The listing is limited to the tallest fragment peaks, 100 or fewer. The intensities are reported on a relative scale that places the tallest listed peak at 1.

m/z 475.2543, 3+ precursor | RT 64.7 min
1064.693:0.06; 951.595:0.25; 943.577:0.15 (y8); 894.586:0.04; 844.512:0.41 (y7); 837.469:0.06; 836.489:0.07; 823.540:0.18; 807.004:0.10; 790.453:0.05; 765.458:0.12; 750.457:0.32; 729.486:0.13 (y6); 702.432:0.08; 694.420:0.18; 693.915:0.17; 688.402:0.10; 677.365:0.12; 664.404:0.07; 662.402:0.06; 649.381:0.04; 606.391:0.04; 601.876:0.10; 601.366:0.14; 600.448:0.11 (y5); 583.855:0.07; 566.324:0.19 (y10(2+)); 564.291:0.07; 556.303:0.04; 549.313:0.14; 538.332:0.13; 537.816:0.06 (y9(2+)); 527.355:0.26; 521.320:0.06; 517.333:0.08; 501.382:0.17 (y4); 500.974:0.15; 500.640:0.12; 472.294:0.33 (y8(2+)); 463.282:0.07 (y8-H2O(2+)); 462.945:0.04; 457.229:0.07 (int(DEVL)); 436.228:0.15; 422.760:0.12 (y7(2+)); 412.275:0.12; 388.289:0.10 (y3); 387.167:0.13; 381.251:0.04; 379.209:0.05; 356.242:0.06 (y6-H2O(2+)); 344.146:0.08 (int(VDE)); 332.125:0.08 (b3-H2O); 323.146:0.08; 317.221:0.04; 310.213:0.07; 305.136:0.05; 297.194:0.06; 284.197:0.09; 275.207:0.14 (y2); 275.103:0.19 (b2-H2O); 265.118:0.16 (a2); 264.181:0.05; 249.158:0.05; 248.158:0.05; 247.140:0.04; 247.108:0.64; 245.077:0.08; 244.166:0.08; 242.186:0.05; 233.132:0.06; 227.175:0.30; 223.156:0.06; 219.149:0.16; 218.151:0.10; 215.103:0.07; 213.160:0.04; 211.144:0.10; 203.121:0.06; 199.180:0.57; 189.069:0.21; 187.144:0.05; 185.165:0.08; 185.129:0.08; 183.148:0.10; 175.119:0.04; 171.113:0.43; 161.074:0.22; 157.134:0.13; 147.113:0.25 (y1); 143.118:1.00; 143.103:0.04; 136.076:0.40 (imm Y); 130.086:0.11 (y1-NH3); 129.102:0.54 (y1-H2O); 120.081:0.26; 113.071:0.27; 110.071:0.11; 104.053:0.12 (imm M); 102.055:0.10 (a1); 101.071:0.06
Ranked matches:
1) EYGMVDEVLIKK (confident, 99%)
Chemical formula: C64H106N14O20S
Calculated monoisotopic mass: 1422.7429 Da
Precursor mass error: -1.3 ppm
Explained intensity: 29%
Source protein: ATP-dependent Clp protease proteolytic subunit (clpP, A0A139LTP7)
Protein's organism: Bacteroides intestinalis
Apparently also in the isolation window: AVILLGQHIGAPAKPIVAK, charge 4, m/z 474.80; its peaks: 171.11 = b2; 218.15 = y2; 284.20 = b3; 527.36 = y5; 823.54 = y8; 951.60 = y10

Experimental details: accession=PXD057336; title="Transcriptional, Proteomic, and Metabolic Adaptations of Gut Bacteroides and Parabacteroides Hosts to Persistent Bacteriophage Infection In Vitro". The protein sample was treated with trypsin for digestion. Fragmentation: HCD; instrument: Orbitrap Exploris 480.